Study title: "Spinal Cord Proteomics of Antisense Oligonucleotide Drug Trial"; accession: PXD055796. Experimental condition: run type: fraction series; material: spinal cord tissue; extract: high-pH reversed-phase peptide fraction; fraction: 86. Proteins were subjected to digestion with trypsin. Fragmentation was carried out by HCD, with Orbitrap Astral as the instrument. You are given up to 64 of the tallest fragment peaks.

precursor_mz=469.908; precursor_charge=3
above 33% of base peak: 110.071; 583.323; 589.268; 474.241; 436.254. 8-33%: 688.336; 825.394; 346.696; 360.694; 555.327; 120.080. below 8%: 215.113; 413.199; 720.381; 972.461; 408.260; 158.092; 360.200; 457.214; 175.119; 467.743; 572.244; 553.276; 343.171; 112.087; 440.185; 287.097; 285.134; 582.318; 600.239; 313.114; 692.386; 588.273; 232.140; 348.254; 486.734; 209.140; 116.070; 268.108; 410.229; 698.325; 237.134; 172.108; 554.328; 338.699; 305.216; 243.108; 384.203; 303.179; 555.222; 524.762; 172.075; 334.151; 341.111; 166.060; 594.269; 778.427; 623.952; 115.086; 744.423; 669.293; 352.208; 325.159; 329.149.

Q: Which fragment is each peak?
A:
y1	175.12
y2	232.14
y3	303.18
y4	360.20
y5	474.24
y6	589.27
y7	688.34
y8	825.39
y8 2+	413.20
y9	972.46
y9 2+	486.73
b1	436.25
b2	583.32
b3	720.38
b3 2+	360.69
b4 2+	410.23
b5 2+	467.74
b6 2+	524.76
b7 2+	553.28
y1-NH3	158.09
y2-NH3	215.11
y4-NH3	343.17
y5-NH3	457.21
y6-NH3	572.24
a1	408.26
a2	555.33
a3	692.39
HV-CO internal	209.14
HV internal	237.13
NGA internal	243.11
FH internal	285.13
DNG internal	287.10
FHV internal	384.20
imm(H)	110.07
imm(R-NH3)	112.09
imm(F)	120.08
tag ion	305.22

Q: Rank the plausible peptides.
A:
#1 (+304.21)-MFHVDNGAGR - 99%

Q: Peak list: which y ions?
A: y1, y2, y3, y4, y5, y6, y7, y8 and y9.

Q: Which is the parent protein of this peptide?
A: Laminin subunit alpha-2 (LAMA2, P24043), residues 2998 to 3007.